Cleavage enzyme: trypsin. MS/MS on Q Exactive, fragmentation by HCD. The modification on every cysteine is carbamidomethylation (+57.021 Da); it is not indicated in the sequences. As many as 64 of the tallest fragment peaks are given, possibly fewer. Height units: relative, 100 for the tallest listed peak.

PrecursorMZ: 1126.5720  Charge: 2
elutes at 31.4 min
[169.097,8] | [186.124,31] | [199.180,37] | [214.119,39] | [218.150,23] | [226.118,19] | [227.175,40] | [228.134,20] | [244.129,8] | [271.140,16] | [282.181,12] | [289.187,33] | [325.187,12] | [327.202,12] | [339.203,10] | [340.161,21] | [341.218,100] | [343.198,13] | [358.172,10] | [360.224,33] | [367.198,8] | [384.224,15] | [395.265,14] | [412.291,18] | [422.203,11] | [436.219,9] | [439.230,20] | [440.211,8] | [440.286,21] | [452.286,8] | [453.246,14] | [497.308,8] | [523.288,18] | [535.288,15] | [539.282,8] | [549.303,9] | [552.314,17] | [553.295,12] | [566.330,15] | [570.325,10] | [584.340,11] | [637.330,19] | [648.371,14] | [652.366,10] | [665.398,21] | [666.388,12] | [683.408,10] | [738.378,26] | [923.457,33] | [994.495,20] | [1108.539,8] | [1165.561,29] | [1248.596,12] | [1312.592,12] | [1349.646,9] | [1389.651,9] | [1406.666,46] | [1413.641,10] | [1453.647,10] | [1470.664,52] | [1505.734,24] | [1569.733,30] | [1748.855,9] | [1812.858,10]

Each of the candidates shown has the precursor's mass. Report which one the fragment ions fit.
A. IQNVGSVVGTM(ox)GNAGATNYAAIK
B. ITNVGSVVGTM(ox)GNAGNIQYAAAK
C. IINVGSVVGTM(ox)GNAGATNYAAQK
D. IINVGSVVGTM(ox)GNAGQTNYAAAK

D
Matched b and y ions by option: 0 for A, 4 for B, 15 for C and 21 for D.

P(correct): 0.99
Peak assignments:
internal NV-28 186.124
a2 199.180
internal NV 214.119
y2 218.150
internal VGS-18 226.118
b2 227.175
internal IN 228.134
internal VGS 244.129
internal NVG 271.140
y3 289.187
internal INV 327.202
b3 341.218
y4-17 343.198
internal NVGS 358.172
y4 360.224
internal INVG 384.224
a4 412.291
b4 440.286
b5 497.308
y5 523.288
b6-18 566.330
b6 584.340
y6 637.330
b7-18 665.398
b7-17 666.388
b7 683.408
y7 738.378
y9 923.457
y10 994.495
y11 1108.539
y12 1165.561
y13-64 1248.596
y13 1312.592
y14-64 1349.646
y15-64 1406.666
y14 1413.641
y15-17 1453.647
y15 1470.664
y16-64 1505.734
y16 1569.733
y19-64 1748.855
y19 1812.858